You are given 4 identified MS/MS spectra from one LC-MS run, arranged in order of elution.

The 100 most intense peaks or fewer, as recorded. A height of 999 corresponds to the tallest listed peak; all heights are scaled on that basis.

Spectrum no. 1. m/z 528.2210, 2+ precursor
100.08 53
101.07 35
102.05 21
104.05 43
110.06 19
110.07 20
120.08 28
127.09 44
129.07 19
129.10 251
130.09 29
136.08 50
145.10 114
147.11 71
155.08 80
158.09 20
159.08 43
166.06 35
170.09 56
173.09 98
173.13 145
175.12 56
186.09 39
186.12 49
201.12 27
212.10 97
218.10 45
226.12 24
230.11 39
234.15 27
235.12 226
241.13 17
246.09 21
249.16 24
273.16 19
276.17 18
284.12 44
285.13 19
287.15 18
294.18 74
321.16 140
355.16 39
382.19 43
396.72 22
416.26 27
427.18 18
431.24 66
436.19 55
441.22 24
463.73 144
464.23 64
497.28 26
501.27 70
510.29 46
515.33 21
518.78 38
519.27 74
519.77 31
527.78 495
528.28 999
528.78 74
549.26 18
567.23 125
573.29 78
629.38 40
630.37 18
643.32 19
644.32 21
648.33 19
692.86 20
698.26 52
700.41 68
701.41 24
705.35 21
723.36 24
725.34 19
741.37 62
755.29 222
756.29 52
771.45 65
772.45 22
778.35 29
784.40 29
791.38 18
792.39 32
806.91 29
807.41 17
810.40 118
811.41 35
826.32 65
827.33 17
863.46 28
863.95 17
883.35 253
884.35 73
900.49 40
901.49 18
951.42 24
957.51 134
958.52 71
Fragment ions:
immonium M 104.05
y1-18 129.10
y1-17 130.09
a2 145.10
y1 147.11
b2-18 155.08
b2 173.09
GAG internal 186.09
b3-18 212.10
b3 230.11
y2 321.16
y3 436.19
y4 567.23
y5 698.26
y6 755.29
y6 isotope 756.29
y7 826.32
y7 isotope 827.33
y8 883.35
y8 isotope 884.35
What it could be:
* ATGAGMMDC[+71.0371]K (0.90)
Taxon: Cellulophaga lytica | Observed mass: 1054.427 Da

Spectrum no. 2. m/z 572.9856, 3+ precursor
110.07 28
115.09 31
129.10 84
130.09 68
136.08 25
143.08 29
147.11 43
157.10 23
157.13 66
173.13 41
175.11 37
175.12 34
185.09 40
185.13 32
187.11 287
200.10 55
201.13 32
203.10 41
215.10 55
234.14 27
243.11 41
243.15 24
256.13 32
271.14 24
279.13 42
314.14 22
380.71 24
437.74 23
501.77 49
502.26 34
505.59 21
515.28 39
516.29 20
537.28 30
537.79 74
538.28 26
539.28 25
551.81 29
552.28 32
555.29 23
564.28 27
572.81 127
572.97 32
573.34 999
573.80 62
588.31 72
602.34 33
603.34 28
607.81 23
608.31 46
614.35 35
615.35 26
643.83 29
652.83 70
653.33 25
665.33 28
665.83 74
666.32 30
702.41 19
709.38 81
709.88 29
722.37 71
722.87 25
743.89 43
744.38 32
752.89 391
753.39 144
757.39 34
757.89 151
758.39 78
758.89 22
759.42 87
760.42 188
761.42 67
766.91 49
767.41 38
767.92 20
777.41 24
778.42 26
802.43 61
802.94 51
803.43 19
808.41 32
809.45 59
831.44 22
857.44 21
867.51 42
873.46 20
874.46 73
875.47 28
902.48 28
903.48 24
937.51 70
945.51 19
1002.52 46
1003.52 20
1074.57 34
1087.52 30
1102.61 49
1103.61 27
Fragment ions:
y1-18 129.10
y1-17 130.09
y1 147.11
a2 157.13
b2 185.13
y2 234.14
y10^2+ 551.81
y11^2+ 602.34
y14^2+ 766.91
y14^2+ isotope 767.41
b15-17^2+ 777.41
y15^2+ 802.43
y15^2+ isotope 802.94
y15^2+ 2nd isotope 803.43
y10 1102.61
y10 isotope 1103.61
What it could be:
* IADTITPEKNTSVISK (0.90)
Taxon: Cellulophaga lytica | Observed mass: 1715.935 Da

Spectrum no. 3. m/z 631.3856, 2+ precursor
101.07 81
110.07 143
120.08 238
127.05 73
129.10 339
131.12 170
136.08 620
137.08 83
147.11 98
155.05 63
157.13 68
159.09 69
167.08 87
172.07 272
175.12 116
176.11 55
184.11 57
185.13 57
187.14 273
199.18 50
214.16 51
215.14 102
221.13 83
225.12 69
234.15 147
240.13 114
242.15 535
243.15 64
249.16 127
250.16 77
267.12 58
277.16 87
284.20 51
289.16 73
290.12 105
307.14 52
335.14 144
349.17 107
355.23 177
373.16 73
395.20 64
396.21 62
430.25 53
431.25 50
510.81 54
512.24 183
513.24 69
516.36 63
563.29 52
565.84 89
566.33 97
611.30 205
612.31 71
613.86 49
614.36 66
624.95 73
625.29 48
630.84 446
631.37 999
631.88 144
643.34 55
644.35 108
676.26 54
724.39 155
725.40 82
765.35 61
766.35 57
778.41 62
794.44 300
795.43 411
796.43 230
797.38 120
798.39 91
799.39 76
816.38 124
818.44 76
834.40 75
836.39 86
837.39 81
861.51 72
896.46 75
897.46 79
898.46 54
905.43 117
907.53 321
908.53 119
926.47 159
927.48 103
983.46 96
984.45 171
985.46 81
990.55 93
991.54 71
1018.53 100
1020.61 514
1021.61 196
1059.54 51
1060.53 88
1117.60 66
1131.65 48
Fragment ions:
immonium Q 101.07
y1-18 129.10
immonium Y 136.08
immonium Y isotope 137.08
y1 147.11
a2 214.16
b2-17 225.12
b2 242.15
b3 355.23
y8^2+ 510.81
y4 516.36
y9-18^2+ 565.84
y9-17^2+ 566.33
b5-17 614.36
y6 794.44
y7 907.53
y7 isotope 908.53
y8 1020.61
y8 isotope 1021.61
y9-17 1131.65
What it could be:
* LQLLYDLQKK (0.90)
Taxon: Cellulophaga lytica | Observed mass: 1260.757 Da
Probably mixed in: GNYMAIVYDSK/2 at m/z 630.80, with b2 172.07, y2 234.15, b3 335.14, y3 349.17, y4 512.24, y5 611.30, y6 724.39, y7 795.43, y8 926.47

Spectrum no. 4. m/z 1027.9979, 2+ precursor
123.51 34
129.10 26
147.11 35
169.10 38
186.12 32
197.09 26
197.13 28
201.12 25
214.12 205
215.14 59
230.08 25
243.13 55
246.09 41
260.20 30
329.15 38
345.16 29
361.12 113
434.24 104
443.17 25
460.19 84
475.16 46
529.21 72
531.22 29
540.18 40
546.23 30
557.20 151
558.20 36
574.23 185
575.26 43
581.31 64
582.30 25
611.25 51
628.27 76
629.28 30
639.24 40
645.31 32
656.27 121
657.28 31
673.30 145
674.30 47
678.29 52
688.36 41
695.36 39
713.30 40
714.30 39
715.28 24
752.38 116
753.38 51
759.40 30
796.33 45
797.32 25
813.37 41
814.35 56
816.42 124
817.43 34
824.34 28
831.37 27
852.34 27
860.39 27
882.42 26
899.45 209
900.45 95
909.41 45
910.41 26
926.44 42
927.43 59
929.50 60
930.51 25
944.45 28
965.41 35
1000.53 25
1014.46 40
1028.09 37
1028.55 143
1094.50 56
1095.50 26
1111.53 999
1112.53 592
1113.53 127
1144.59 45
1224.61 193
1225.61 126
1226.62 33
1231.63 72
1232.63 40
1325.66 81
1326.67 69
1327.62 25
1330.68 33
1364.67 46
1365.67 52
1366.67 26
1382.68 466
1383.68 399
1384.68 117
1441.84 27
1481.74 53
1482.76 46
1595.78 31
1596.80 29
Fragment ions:
y1-18 129.10
y1 147.11
a2 186.12
b2-17 197.09
TL-18 internal 197.13
b2 214.12
TL internal 215.14
DN internal 230.08
NM internal 246.09
y2 260.20
DNV internal 329.15
b3 345.16
NMD internal 361.12
y3 434.24
b4 460.19
NMDN internal 475.16
PDFGN internal 531.22
a5 546.23
b5-17 557.20
b5 574.23
y4 581.31
a6 645.31
b6-17 656.27
b6-17 isotope 657.28
b6 673.30
b6 isotope 674.30
PDFGNF internal 678.29
y5 695.36
y6 752.38
y6 isotope 753.38
b8-18 813.37
b8-17 814.35
b8 831.37
y7-17 882.42
y7 899.45
y7 isotope 900.45
b9-18 926.44
b9-17 927.43
b9 944.45
y9-17 1094.50
y9-17 isotope 1095.50
y9 1111.53
y9 isotope 1112.53
y9 2nd isotope 1113.53
y10 1224.61
y10 isotope 1225.61
y10 2nd isotope 1226.62
y11 1325.66
y11 isotope 1326.67
y12-18 1364.67
y12-18 isotope 1365.67
y12-18 2nd isotope 1366.67
y12 1382.68
y12 isotope 1383.68
y12 2nd isotope 1384.68
y13 1481.74
y14 1595.78
What it could be:
* VNMDNVGTLPDFGNFC[+71.0371]IK (0.90)
Taxon: Cellulophaga lytica | Observed mass: 2053.981 Da

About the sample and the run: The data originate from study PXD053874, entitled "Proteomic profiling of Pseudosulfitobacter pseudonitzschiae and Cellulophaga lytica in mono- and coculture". The study covers Cellulophaga lytica and Pseudosulfitobacter pseudonitzschiae. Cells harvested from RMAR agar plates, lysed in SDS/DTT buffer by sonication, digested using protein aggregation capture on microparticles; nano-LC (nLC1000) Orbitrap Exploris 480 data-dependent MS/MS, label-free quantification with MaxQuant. The sample: material: cells from agar colonies; medium: RMAR agar (1.2% agar). Digestion of the proteins employed trypsin. Instrument and fragmentation method: Orbitrap Exploris 480, HCD.